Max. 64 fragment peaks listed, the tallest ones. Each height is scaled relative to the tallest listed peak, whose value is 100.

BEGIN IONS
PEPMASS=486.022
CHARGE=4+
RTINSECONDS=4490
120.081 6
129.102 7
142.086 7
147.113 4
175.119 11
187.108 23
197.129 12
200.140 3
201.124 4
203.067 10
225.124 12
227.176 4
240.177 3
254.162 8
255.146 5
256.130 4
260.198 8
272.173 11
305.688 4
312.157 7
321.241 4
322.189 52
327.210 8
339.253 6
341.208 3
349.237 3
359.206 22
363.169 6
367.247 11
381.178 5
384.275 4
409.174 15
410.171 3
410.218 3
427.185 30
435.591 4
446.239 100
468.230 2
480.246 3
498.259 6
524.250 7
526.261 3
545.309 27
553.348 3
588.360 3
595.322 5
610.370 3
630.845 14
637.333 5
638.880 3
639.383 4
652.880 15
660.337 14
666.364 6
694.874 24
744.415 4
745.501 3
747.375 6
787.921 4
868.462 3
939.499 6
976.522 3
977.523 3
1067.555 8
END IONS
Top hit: RPIK[Carboxymethyl]GAAGRPLELSDFR, likely
Annotation: 120.081: Imm-F; 175.119: y1; 254.162: b2; 305.688: b5^2; 322.189: y2; 339.253: a3; 341.208: b6^2; 349.237: b3-H2O; 367.247: b3; 435.591: b12^3; 480.246: y8-NH3^2; 524.250: y4; 553.348: b4; 588.360: b11^2; 595.322: y10^2; 610.370: b5; 630.845: y11^2; 637.333: y5; 652.880: b12^2; 666.364: y12^2; 694.874: y13^2; 744.415: b14-NH3^2; 787.921: y14^2; 976.522: y8; 977.523: y8+i

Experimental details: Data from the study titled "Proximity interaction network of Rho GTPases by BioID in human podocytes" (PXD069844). The biological material was derived from Homo sapiens. Sample details: material: immortalized podocytes, streptavidin pulldown; treatment: BioID bait Cdc42; genotype: wild type. Proteins were cut into peptides with trypsin. Instrument = Orbitrap Fusion.